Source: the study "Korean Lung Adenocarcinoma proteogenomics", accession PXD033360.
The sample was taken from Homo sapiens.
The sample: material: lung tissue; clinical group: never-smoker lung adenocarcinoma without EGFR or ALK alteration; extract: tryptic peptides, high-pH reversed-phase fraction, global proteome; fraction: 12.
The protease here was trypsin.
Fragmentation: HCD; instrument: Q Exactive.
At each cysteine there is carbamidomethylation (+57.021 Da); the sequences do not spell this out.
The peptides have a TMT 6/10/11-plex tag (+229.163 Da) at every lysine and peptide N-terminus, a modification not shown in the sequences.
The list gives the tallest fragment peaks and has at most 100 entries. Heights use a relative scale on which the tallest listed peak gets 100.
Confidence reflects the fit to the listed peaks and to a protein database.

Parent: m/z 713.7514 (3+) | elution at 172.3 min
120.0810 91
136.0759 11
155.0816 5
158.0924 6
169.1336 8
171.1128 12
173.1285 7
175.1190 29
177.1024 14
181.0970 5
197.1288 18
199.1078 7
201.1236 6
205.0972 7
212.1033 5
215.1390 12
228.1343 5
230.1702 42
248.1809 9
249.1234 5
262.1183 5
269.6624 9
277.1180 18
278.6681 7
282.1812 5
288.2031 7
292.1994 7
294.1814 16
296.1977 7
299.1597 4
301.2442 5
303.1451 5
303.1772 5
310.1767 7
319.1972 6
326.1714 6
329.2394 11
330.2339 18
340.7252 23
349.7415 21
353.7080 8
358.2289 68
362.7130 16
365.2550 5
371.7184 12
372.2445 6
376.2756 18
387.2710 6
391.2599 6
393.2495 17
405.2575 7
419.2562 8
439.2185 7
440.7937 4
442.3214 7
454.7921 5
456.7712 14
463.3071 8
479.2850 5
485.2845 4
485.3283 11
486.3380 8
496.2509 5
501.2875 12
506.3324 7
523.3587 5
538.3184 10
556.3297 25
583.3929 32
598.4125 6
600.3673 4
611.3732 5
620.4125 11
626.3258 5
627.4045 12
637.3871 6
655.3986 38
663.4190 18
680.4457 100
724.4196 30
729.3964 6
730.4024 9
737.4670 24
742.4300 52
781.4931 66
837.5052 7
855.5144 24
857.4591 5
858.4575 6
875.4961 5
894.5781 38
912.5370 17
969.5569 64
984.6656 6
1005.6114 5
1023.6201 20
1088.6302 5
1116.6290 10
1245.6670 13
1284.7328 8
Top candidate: QPTVSLGGFEITPPVVLR
Estimated probability: 99%
Mods: only the fixed ones
Calculated mass: 2138.2302 Da
Mass error: +1.0 ppm
Bond coverage: 16 of 17
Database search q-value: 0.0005
Source protein: Nucleophosmin (NPM1, P06748)
Position in protein: 84-101
Organism: Homo sapiens
Termini: one end was not made by the enzyme
Fragment matches: imm F 120.0810, y1-17 158.0924, internal PV-28 169.1336, internal LG 171.1128, internal TV-28 173.1285, y1 175.1190, internal GF-28 177.1024, internal PT-18 181.0970, internal PV 197.1288, internal PT 199.1078, internal TV 201.1236, internal GF 205.0972, internal IT 215.1390, internal LGG 228.1343, whole tag 230.1702, internal FE-28 249.1234, internal GGF 262.1183, internal FE 277.1180, y2 288.2031, y5(2+) 292.1994, internal PPV 294.1814, internal PVV 296.1977, a1 330.2339, y6(2+) 340.7252, b1 358.2289, y3 387.2710, internal PPVV 393.2495, y4 486.3380, internal PPVVL 506.3324, b3-18 538.3184, b3 556.3297, y5 583.3929, a4 627.4045, b4-18 637.3871, b4 655.3986, y6-17 663.4190, y6 680.4457, b5-18 724.4196, b5 742.4300, y7 781.4931, b6-18 837.5052, b6 855.5144, y8 894.5781, b7 912.5370, b8 969.5569, y9-18 1005.6114, y9 1023.6201, a9 1088.6302, b9 1116.6290, b10 1245.6670, y12 1284.7328